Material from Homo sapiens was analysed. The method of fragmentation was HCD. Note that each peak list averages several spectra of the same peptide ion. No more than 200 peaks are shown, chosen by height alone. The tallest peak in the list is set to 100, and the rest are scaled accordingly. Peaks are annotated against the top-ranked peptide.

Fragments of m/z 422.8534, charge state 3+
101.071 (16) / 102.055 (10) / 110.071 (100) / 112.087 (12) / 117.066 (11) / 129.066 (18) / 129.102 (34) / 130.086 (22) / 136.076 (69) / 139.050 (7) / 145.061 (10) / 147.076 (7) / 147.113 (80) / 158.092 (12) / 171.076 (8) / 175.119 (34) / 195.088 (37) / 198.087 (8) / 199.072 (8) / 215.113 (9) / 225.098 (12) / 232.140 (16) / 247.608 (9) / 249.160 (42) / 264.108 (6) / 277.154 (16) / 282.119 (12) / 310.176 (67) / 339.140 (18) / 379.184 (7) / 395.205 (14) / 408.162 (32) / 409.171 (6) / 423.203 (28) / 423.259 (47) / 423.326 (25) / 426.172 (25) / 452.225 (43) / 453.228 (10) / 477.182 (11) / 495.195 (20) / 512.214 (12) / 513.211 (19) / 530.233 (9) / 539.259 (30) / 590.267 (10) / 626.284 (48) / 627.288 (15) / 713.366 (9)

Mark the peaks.
175.119 is y1 | 232.140 is y2 | 395.205 is y3 | 452.225 is y4 | 539.259 is y5 | 626.284 is y6 | 195.088 is b2 | 282.119 is b3 | 339.140 is b4 | 426.172 is b5 | 513.211 is b6 | 408.162 is b9++ | 158.092 is y1-NH3 | 215.113 is y2-NH3 | 264.108 is b3-H2O | 495.195 is b6-H2O | 117.066 is GS-CO internal | 145.061 is GS internal | 101.071 is imm. Q | 110.071 is imm. H | 112.087 is imm. R-NH3 | 136.076 is imm. Y | 453.228 is y4 isotope | 627.288 is y6 isotope

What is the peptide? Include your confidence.
HGSGSSQSSGYGR, 0.99

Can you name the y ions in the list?
y1, y2, y3, y4, y5 and y6.